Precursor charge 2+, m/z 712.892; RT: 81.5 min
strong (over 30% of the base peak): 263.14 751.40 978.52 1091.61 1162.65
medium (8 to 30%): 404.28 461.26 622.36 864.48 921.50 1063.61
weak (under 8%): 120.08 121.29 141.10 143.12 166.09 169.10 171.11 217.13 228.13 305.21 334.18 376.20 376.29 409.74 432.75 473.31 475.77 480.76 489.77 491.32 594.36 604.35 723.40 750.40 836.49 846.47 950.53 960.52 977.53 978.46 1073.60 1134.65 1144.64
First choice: (+304.21)-VSMELGGLAPF, probability 99%
PTMs: a TMTpro tag on the N-terminus; Monoisotopic mass: 1423.7706 Da; Share of listed intensity explained: 93%; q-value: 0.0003; Measured neutral mass: 1423.769 Da; Residues the ladder does not order: none
Fragment annotation: 166.09 y1+, 263.14 y2+, 334.18 y3+, 404.28 b1+, 491.32 b2+, 622.36 b3+, 751.40 b4+, 864.48 b5+, 921.50 b6+, 978.52 b7+, 1091.61 b8+, 1162.65 b9+, 473.31 b2-H2O+, 604.35 b3-H2O+, 846.47 b5-H2O+, 960.52 b7-H2O+, 1073.60 b8-H2O+, 1144.64 b9-H2O+, 376.29 a1+, 594.36 a3+, 723.40 a4+, 836.49 a5+, 950.53 a7+, 1063.61 a8+, 1134.65 a9+, 141.10 int AP-CO, 143.12 int LG-CO, 169.10 int AP, 171.11 int LG, 228.13 int LGG, 120.08 immonium F, 305.21 intact tag

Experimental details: Taxon: Mus musculus. Sample conditions: extract: streptavidin-enriched biotinylated proteins; fraction: fraction 7. Digestion was done with trypsin. Fragmentation: HCD.